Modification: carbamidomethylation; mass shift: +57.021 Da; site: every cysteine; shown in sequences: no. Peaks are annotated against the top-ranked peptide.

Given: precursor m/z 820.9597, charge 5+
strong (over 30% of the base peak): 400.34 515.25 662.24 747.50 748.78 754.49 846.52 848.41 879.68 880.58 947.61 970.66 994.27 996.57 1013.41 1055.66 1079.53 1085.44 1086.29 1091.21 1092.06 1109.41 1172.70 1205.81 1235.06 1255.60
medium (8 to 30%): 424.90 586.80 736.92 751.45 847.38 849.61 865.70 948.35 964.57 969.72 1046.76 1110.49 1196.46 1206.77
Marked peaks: {"400.34": "y3+", "515.25": "y4+", "662.24": "y5+", "848.41": "y6+", "424.90": "y6++", "754.49": "y12++", "996.57": "y16++", "736.92": "y18+++", "1205.81": "y20++", "994.27": "b8+", "1109.41": "b9+", "1196.46": "b10+", "747.50": "b12++", "846.52": "b14++", "947.61": "b16++", "1055.66": "b18++", "1091.21": "b19++", "1172.70": "b20++", "865.70": "b22+++", "1013.41": "b26+++", "1085.44": "b28+++", "849.61": "y6+ M+1", "1110.49": "b9+ M+1"}
Best candidate: REEGYMLDDSHCVVSDSEAYHLGQEETDWFDKPR
Confidence in the match: 99%
Could also be: nothing close
Mods: only the fixed ones
Mass error: +0.8 ppm
Bond coverage: 15 of 33
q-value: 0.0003
From protein: Protein bassoon (Bsn, O88737)
Organism: Mus musculus
Stretches of unproven order: R1-D8, H11-C12, S15-D16, S17-E18, H21-L22, G23-E26, T27-D28, K32-R34

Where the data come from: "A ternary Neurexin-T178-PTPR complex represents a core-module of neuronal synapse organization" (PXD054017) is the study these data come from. The study covers Mus musculus and Rattus norvegicus. Conditions of this sample: material: brain membrane fraction; treatment: affinity purification with anti-NXPH1; method: Orbitrap Elite, CID top10. Proteolysis was carried out with trypsin. Fragmented using CID. Fragment masses are of low resolution, good to about 0.5 m/z.